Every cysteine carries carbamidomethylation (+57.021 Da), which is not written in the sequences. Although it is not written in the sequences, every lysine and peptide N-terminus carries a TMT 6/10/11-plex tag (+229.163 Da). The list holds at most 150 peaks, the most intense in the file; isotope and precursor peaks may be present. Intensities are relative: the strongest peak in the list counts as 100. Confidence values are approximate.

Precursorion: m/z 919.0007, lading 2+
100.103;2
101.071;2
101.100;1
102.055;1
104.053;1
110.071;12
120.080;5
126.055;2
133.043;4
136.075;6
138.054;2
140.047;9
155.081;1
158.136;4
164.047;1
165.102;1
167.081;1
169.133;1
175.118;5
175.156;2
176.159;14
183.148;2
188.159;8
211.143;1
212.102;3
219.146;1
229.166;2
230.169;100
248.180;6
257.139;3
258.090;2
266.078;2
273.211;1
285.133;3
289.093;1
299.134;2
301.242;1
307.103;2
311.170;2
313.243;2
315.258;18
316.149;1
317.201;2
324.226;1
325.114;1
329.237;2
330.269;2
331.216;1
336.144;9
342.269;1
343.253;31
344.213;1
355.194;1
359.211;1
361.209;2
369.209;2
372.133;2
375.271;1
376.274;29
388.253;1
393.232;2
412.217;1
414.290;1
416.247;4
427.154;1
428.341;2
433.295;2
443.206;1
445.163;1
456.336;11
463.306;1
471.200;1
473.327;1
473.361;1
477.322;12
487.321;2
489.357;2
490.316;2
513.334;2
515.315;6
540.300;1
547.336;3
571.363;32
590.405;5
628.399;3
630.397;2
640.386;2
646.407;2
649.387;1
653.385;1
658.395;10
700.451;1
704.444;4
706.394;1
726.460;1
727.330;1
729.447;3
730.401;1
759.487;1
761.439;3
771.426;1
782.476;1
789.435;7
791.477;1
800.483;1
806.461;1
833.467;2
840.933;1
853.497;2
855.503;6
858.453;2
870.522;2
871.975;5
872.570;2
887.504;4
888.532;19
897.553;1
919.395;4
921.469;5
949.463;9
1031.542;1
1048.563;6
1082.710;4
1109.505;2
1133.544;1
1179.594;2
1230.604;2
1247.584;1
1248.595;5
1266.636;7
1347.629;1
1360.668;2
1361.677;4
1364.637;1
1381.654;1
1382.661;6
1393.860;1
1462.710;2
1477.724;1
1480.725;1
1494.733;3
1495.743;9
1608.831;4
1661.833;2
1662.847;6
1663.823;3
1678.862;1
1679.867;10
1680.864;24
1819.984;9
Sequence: ILDSMCPSNLTK
Confidence: 0.99
Theoretical neutral mass: 1835.9891 Da | Precursor error: -1.2 ppm | Bond coverage: 11 of 11 | Protein match: Amine oxidase (NEMVEDRAFT_v1g196827, A7RGH3) | Protein positions: 301-312 | Measured neutral mass: 1835.987 Da
Assigned peaks:
ion	m/z
cleaved tag	230.169
b(3)	571.363
b(1)	343.253
y(1)	376.274
y(6)	888.532
a(1)	315.258
y(2)	477.322
b(2)	456.336
b(4)	658.395
b(6)	949.463
b(5)	789.435
y(9)	1266.636
y(7)	1048.563
y(3)	590.405
a(6)	921.469
y(4)	704.444
Imm-C(cam)	133.043
a(5)	761.439
y(11)	1494.733
y(8)	1179.594
a(2)	428.341
b(4)-H2O	640.386
a(4)	630.397
internal PSN	299.134
y(6)-H2O	870.522
b(10)	1360.668
b(5)-H2O	771.426
internal LDS	316.149
Imm-M	104.053
y(5)	791.477
b(8)	1133.544
internal PSNL	412.217
y(11)-NH3	1477.724
b(9)	1247.584
y(7)-NH3	1031.542
y(10)-NH3	1364.637
y(10)	1381.654

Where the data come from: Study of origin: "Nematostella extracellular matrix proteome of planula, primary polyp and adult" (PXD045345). Sample from Nematostella vectensis. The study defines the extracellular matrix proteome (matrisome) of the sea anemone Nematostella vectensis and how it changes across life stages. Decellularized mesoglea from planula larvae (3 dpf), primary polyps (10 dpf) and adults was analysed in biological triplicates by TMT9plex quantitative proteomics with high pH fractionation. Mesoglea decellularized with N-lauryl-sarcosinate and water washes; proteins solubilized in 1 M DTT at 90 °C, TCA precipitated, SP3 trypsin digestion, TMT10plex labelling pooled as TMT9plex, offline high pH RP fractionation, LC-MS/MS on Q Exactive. Experimental condition: material: decellularized mesoglea (extracellular matrix). Peptides were produced with trypsin as the protease. Instrument: Q Exactive.